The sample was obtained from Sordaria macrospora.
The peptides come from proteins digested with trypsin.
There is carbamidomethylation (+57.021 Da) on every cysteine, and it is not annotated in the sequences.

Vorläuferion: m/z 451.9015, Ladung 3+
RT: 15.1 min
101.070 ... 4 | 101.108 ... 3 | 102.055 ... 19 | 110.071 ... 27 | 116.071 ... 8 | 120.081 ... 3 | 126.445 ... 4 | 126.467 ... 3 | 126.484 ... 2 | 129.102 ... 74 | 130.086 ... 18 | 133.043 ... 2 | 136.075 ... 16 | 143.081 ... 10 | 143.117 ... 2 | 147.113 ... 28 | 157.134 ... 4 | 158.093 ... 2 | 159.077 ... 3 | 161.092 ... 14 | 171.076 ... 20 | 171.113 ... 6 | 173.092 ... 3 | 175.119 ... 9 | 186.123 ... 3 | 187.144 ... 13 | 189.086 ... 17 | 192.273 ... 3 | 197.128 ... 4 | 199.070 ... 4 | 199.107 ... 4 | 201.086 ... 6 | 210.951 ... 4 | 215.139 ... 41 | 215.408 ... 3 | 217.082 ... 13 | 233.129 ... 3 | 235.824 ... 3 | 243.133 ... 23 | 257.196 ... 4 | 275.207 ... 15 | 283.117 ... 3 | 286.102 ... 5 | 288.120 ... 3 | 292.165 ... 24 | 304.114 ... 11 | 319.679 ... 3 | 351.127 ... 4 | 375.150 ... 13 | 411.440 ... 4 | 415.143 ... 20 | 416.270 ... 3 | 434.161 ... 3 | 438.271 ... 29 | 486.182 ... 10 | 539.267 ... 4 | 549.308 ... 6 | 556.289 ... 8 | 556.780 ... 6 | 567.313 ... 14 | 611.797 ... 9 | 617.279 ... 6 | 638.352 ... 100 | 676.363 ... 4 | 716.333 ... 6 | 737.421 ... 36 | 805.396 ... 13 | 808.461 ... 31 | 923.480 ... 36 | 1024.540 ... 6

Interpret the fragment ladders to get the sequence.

Given a precursor m/z of 451.9015 and a charge of 3+, the neutral mass equals 1352.683 Da.

y ladder (C-terminus first), start = water + proton (19.018):
y1 147.113: +128.095 = K
y2 275.207: +128.094 = K
y3 438.271: +163.064 = Y
y4 567.313: +129.042 = E
y5 638.352: +71.039 = A
y6 737.421: +99.069 = V
y7 808.461: +71.040 = A
y8 923.480: +115.019 = D
y9 1024.540: +101.060 = T
Step from the last y ion to MH+: 329.15 = a gap that this step does not resolve

From a start of one proton (1.007), the b ions read from the N-terminal end:
b2 243.133: +242.126 = a gap that fits E + L/I, or K + N (order open)
b? 617.279: +374.146 = a gap that this step does not resolve

b 243.133 plus y 1024.540 differs from the neutral mass plus two protons by 87.02 = S

Partial sequence: <242.126>STDAVAEYKK.

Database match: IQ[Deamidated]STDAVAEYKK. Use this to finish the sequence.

- IQ[Deamidated]: calculated 242.127, observed 242.126
The whole peptide comes to 1352.682 Da, against 1352.683 measured.

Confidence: 0.98
Peak assignments:
* 638.352 = y(5)
* 129.102 = y(1)-H2O
* 215.139 = a(2)
* 737.421 = y(6)
* 923.480 = y(8)
* 808.461 = y(7)
* 438.271 = y(3)
* 147.113 = y(1)
* 292.165 = internal-YK
* 243.133 = b(2)
* 171.076 = internal-ST-H2O
* 102.055 = E immonium
* 130.086 = y(1)-NH3
* 189.086 = internal-ST
* 136.075 = Y immonium
* 275.207 = y(2)
* 567.313 = y(4)
* 161.092 = internal-ST-CO
* 217.082 = internal-Q[Deamidated]S
* 375.150 = internal-STDA
* 304.114 = internal-STD
* 611.797 = y(11)-H2O^2
* 556.289 = y(10)^2
* 549.308 = y(4)-H2O
* 201.086 = internal-AE
* 617.279 = b(6)
* 1024.540 = y(9)
* 171.113 = internal-AV
* 286.102 = internal-STD-H2O
* 257.196 = y(2)-H2O
* 199.070 = internal-Q[Deamidated]S-H2O
* 288.120 = internal-TDA
* 319.679 = y(5)^2
* 173.092 = internal-AE-CO
* 101.108 = K immonium
* 143.117 = internal-AV-CO